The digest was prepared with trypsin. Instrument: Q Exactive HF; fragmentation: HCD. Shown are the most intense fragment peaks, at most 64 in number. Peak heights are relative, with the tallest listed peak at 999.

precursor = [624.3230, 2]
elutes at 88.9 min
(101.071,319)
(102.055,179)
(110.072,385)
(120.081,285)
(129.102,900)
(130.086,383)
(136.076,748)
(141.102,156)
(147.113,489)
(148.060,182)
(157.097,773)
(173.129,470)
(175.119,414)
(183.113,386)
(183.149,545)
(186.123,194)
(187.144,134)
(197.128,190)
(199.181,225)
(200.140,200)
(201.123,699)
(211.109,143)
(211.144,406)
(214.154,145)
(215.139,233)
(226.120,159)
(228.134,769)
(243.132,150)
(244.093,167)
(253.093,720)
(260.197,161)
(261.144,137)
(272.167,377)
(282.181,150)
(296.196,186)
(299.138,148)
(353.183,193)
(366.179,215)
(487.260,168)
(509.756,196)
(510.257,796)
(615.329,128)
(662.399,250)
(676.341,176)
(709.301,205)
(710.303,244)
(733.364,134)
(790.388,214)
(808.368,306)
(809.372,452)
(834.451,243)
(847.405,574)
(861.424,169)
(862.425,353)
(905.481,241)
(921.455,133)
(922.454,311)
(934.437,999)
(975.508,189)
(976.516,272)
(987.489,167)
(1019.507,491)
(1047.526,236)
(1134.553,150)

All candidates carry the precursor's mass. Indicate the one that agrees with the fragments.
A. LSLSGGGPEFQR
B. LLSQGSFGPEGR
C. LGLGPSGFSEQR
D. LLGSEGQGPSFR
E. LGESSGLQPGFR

Final answer: A, LSLSGGGPEFQR. Per candidate, the matched b and y ions number 9 for A, 3 for B, 2 for C, 2 for D and 2 for E.

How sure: 0.99
Explained peaks: 101.071 is immonium Q, 102.055 is immonium E, 120.081 is immonium F, 173.129 is a2, 175.119 is y1, 183.113 is b2-H2O, 201.123 is b2, 296.196 is b3-H2O, 676.341 is y5, 733.364 is y6, 790.388 is y7, 847.405 is y8, 934.437 is y9, 1047.526 is y10, 1134.553 is y11